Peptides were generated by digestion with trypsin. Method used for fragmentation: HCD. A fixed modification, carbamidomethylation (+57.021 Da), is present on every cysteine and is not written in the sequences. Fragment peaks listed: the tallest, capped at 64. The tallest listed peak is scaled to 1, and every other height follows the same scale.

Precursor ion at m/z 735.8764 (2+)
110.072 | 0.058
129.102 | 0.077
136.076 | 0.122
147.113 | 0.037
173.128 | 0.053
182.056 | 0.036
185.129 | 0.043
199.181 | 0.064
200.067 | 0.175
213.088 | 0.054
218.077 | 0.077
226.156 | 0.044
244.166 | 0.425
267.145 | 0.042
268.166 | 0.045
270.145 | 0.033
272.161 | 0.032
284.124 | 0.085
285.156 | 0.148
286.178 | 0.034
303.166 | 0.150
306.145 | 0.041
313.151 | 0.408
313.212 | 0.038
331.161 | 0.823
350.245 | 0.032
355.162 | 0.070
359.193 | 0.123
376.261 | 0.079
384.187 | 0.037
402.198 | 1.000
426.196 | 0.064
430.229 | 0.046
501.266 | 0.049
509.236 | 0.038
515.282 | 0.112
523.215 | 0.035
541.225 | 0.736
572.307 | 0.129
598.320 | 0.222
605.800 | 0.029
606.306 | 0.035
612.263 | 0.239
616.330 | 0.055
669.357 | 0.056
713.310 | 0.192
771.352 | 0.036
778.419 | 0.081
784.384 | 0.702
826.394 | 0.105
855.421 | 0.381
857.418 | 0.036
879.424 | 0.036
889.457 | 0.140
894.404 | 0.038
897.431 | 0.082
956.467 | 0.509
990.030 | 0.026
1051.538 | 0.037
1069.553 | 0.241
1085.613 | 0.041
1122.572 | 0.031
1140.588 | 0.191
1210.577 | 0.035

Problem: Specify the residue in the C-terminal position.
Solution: K, that is, lysine.

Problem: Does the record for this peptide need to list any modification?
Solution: Yes. What should be reported: carbamylation on the N-terminus.

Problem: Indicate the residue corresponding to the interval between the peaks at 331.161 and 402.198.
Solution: That is a gap of 71.037, so it matches alanine (A) (residue mass 71.037).

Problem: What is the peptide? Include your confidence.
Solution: {"[Carbamyl]-SSIALTAPDAAADPK": "confident, 99%"}

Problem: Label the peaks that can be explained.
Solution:
129.102  y1-H2O
147.113  y1
185.129  internal IA
200.067  b2-H2O
213.088  internal PD
218.077  b2
226.156  y2-H2O
244.166  y2
268.166  internal ALT-H2O
270.145  internal TAP
272.161  internal SIA
284.124  internal APD
286.178  internal ALT
303.166  a3
313.151  b3-H2O
331.161  b3
355.162  internal APDA
359.193  y3
384.187  b4-H2O
402.198  b4
426.196  internal PDAAA
430.229  y4
501.266  y5
515.282  b5
541.225  internal PDAAAD
572.307  y6
598.320  b6-H2O
616.330  b6
669.357  b7-H2O
784.384  y8
855.421  y9
956.467  y10
1051.538  y11-H2O
1069.553  y11
1122.572  y12-H2O
1140.588  y12